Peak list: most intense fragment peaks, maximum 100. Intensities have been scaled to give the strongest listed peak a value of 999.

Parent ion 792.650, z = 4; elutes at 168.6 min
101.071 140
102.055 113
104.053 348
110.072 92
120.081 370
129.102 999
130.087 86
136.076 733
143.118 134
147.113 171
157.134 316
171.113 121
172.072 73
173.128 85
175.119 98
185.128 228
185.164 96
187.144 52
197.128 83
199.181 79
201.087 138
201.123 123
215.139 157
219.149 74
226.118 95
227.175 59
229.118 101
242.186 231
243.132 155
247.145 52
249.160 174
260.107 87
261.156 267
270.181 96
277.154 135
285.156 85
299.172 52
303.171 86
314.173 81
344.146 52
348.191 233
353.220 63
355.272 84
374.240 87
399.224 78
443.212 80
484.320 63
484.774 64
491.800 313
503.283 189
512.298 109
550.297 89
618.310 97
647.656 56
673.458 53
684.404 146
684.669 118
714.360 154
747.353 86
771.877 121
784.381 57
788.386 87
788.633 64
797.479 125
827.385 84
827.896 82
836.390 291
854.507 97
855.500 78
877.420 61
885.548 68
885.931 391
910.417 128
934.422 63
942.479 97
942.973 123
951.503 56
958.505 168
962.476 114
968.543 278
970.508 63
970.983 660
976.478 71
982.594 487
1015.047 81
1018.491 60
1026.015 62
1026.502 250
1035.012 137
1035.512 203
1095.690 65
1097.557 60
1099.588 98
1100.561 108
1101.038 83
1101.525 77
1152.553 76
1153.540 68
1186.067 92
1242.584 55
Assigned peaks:
ion	m/z
y1 +K	147.113
y2 +N	261.156
y3 +I	374.240
y4 +E	503.283
y5 +D	618.310
y6 +E	747.353
y7 +Y	910.417
y9 +NK	1152.553
y11(2+) +FK	714.360
y12(2+) +D	771.877
y13(2+) +E	836.390
y14(2+) +V	885.931
y15(2+) +L	942.479
y16(2+) +G	970.983
y16(3+)	647.656
y17(2+) +Q	1035.012
y20(2+) +GNM	1186.067
b2 +LK	242.186
b3 +L	355.272
b4 +E	484.320
b7 +AEL	797.479
b8 +G	854.507
b9 +N	968.543
b9(2+)	484.774
b10 +M	1099.588
b10(2+)	550.297
y1-H2O	129.102
y1-NH3	130.087
y13-H2O(2+)	827.385
y14-NH3(2+)	877.420
y16-NH3(2+)	962.476
y17-H2O(2+)	1026.015
y17-NH3(2+)	1026.502
int. LG-CO	143.118
int. LG	171.113
int. GN	172.072
int. EA	201.087
int. VE-CO	201.123
int. LE-CO	215.139
int. VE	229.118
int. LE	243.132
int. MQ	260.107
int. GLV	270.181
int. LGN	285.156
int. QGL	299.172
int. LEA	314.173
int. VED	344.146
int. GLVE	399.224
int. LEAE	443.212
Q immonium	101.071
E immonium	102.055
M immonium	104.053
F immonium	120.081
Y immonium	136.076
y15(2+) M+1	942.973
y17(2+) M+1	1035.512
Candidate: LKLEAELGNMQGLVEDFKNKYEDEINK [0.99]
Calculated mass: 3166.5856 Da
Share of listed intensity explained: 66%
Bonds covered: 21 of 26
Protein match: Keratin, type II cytoskeletal 8 (KRT8, P05787)
Observed mass: 3166.571 Da
Order taken from the database: L1-K2, A5-L7, F17-K18, N19-K20

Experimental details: Sample from Homo sapiens. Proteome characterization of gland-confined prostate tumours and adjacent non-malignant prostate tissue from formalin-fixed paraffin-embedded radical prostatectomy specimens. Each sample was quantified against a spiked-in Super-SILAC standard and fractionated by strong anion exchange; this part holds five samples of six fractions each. Proteolysis: trypsin. The peptide ions were fragmented by HCD.